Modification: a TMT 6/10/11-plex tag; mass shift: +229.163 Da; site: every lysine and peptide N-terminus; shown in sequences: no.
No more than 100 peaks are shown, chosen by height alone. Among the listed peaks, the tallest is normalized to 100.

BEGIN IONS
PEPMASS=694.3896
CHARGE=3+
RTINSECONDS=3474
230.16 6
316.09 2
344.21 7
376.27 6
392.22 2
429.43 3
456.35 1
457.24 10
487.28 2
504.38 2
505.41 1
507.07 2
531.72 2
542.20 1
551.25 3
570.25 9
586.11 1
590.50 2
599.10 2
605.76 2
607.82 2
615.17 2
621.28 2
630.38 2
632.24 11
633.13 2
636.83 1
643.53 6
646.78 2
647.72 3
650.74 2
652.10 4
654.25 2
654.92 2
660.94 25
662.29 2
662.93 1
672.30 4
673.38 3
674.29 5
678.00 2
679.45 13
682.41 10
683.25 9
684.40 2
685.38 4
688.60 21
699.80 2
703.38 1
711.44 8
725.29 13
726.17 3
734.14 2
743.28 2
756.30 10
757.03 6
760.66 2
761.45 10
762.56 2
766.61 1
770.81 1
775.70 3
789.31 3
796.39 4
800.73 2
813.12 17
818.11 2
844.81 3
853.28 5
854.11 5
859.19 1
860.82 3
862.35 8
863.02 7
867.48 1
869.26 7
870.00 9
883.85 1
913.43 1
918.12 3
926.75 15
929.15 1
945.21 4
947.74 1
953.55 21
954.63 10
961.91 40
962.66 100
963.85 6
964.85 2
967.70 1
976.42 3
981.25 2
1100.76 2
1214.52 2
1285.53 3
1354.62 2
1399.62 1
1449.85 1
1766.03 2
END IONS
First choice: NLLLLANSTEEQQK with a sodium ion in place of a proton (+21.982 Da) (unlocalised)
Confidence: 0.90
Other possibilities: n/a
Protein match: Rho-associated protein kinase 2 (ROCK2, O75116)
Matched peaks:
mz,ion
316.09,a1
344.21,b1
376.27,y1
457.24,b2
570.25,b3
607.82,y8++
632.24,y3
633.13,y3 M+1
643.53,y9++
660.94,b10++
688.60,p-H2O+++
725.29,b11++
743.28,y4-H2O
756.30,y11++
761.45,y4
762.56,y4 M+1
789.31,b12++
796.39,b5
813.12,y12++
853.28,b13++
869.26,y13++
953.55,a7
1285.53,y9

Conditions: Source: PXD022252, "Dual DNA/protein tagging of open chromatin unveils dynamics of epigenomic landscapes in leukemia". The sample originates from Homo sapiens. Enzyme: trypsin. Precursors were fragmented using CID; instrument: LTQ Orbitrap. Low-resolution MS/MS; allow 0.5 m/z on fragment masses.